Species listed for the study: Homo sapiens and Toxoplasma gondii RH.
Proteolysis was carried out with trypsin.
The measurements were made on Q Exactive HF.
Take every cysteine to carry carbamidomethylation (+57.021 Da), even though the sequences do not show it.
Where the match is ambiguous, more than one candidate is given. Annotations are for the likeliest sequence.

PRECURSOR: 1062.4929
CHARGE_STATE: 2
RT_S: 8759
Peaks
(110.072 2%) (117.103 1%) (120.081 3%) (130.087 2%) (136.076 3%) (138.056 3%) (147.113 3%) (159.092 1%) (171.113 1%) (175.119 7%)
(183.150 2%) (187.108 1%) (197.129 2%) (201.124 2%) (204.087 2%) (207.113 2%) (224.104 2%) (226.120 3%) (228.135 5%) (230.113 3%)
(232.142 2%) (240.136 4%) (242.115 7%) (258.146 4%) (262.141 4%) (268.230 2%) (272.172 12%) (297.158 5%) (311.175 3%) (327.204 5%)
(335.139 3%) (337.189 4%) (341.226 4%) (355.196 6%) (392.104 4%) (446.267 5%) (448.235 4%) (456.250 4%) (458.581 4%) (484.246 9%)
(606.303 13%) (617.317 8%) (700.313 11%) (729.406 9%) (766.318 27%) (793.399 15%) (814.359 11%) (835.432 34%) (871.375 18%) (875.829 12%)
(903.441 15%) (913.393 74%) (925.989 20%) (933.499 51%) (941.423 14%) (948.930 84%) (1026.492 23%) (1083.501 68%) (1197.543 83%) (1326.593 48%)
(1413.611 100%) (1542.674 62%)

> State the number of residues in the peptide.
19 residues long.

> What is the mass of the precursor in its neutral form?
From (m/z − 1.00728) × 2 we get 2122.971 Da.

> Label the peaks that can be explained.
147.11  y1
262.14  y2
446.27  y4
606.30  y5
766.32  y6
913.39  y7
1026.49  y8
1083.50  y9
1197.54  y10
1326.59  y11
1413.61  y12
1542.67  y13
948.93  y17++
228.14  b2
130.09  y1-NH3
171.11  internal GI
201.12  internal SL
224.10  internal PGS-H2O
226.12  internal QP
240.14  internal GSL-H2O
242.12  internal PGS
258.15  internal GSL
484.25  internal PGSLE
120.08  imm F

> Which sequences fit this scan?
VQPGSLESENGIFCCALDK, 99%

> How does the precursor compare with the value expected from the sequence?
With a calculated m/z of 1062.4904, the error comes to +2.3 ppm.